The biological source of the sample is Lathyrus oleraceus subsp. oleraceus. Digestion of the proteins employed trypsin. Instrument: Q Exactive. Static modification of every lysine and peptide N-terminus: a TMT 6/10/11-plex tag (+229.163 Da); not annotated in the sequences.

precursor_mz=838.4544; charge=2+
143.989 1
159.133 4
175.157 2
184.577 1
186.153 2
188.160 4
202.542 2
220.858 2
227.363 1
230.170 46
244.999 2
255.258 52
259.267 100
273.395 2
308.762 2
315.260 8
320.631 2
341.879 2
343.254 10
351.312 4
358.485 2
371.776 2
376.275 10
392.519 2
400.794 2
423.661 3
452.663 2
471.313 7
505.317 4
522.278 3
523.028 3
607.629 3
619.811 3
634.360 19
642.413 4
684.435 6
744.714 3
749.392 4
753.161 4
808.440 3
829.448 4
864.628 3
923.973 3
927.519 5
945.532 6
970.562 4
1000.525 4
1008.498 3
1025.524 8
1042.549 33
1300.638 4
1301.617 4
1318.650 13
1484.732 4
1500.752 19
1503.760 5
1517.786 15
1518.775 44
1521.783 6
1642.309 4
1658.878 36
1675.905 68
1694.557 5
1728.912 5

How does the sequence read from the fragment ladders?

The precursor ion (m/z 838.4544, charge 2+) has a neutral mass of 1674.894 Da.

y series, C-terminal end first, starting from the mass of water plus a proton (19.018):
y1 376.275: +357.257 = K(+229.16)
y2 505.317: +129.042 = E
y3 634.360: +129.043 = E
y4 749.392: +115.032 = D
Last y ion to whole peptide (MH+): 926.51 = an open gap

b series, read from the N-terminus, beginning at a proton (1.007):
b1 343.254: +342.247 = L/I with the terminal +229.16
b2 471.313: +128.059 = Q
b4 684.435: +213.122 = a gap (could be G + R, or N + V, in either order)
b6 927.519: +243.084 = a gap (could be D + Q, or E + N, or G + W, in either order)
b7 1042.549: +115.030 = D
b9 1300.638: +258.089 = tentatively E + E
From the end of the b ladder to the whole peptide (MH+, less water): 357.25 = K(+229.16)

Together the steps give LQ<213.122><243.084>DEEK, with each open stretch written as its mass. Read L as L or I.

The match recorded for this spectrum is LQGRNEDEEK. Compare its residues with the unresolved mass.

GR accounts for the 213.122 gap (calc. 213.123).
NE accounts for the 243.084 gap (calc. 243.086).
Total: 1674.894 Da calculated, 1674.894 Da from the precursor.

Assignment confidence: almost certain
Annotated peaks: 230.17 -> cleaved tag, 315.26 -> a1, 343.25 -> b1, 376.28 -> y1, 471.31 -> b2, 505.32 -> y2, 634.36 -> y3, 684.44 -> b4, 749.39 -> y4, 829.45 -> prec-H2O^2+, 927.52 -> b6, 1025.52 -> b7-NH3, 1042.55 -> b7, 1300.64 -> b9, 1675.91 -> prec